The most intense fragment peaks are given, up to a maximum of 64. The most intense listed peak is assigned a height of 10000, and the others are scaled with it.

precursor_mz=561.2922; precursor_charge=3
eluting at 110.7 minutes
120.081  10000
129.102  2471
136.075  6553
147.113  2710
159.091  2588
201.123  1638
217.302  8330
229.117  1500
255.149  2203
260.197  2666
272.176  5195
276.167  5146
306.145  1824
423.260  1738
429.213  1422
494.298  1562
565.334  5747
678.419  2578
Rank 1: WLEFANQDLAAYIK - 0.99
Chemical formula: C80H116N18O22; Monoisotopic mass: 1680.8512 Da; Matched intensity: 76%; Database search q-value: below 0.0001; Organism: Streptococcus mutans
Annotated peaks:
* 147.113 = y1
* 260.197 = y2
* 423.260 = y3
* 494.298 = y4
* 565.334 = y5
* 678.419 = y6
* 429.213 = b3
* 129.102 = y1-H2O
* 272.176 = a2
* 201.123 = internal-DL-CO
* 229.117 = internal-DL
* 306.145 = internal-AAY
* 120.081 = F immonium
* 136.075 = Y immonium
* 159.091 = W immonium

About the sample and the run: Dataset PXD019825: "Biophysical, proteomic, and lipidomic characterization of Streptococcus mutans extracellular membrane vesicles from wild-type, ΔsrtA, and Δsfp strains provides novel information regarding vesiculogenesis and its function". This one is from Streptococcus mutans serotype C. The sample: material: cytoplasmic membrane; medium: Terleckyj defined medium; genotype: srtA deletion. The digesting enzyme was trypsin. Measured on Q Exactive HF.